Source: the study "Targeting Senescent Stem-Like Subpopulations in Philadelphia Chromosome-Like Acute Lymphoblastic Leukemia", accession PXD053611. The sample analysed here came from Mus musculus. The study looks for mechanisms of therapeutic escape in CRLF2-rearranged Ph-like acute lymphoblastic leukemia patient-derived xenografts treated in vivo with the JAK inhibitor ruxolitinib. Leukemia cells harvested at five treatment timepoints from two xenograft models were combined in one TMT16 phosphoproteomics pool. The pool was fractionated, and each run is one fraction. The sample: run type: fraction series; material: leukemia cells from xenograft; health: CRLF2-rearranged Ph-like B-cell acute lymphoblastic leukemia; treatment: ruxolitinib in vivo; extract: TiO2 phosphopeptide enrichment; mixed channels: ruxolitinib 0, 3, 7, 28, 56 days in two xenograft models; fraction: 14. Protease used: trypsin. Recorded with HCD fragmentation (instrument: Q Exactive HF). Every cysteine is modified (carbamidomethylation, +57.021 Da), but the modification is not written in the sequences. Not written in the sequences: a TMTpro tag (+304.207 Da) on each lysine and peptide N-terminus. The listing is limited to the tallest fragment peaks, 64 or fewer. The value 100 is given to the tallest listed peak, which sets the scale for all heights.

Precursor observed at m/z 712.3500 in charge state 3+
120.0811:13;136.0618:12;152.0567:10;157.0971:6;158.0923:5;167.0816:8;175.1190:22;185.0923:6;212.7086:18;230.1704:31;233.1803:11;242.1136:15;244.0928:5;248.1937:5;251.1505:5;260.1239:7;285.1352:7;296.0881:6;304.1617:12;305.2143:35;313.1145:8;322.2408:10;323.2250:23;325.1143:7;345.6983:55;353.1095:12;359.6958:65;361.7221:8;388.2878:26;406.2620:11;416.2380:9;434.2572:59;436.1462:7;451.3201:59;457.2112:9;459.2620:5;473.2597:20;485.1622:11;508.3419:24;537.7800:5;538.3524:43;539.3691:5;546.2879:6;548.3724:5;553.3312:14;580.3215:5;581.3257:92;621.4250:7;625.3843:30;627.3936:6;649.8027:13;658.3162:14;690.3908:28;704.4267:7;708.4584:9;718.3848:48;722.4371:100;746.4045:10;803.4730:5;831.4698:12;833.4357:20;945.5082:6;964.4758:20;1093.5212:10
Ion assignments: 451.3201 (y1 +K); 538.3524 (y2 +S); 625.3843 (y3 +S); 722.4371 (y4 +P); 361.7221 (y4^2+); 434.2572 (b1 +E); 581.3257 (b2 +F); 718.3848 (b3 +H); 359.6958 (b3^2+); 831.4698 (b4 +L); 416.2380 (b4^2+); 945.5082 (b5 +N); 473.2597 (b5^2+); 537.7800 (b6^2+ +E); 704.4267 (y4-H2O); 658.3162 (b9-H3PO4^2+); 406.2620 (a1); 553.3312 (a2); 690.3908 (a3); 803.4730 (a4); 157.0971 (int(PS-CO)); 167.0816 (int(PS-H2O)); 185.0923 (int(PS)); 244.0928 (int(NE)); 251.1505 (int(HL)); 285.1352 (int(FH)); 120.0811 (Imm-F); 305.2143 (tag ion)
Putative peptide: EFHLNES[+79.9663]GDPSSK
Match confidence: 99%
Close rivals: none close
PTMs: phosphorylation on S7
Calculated monoisotopic mass: 2134.0229 Da
Precursor mass error: +2.5 ppm
Order not fixed by the main ion series: S7-D9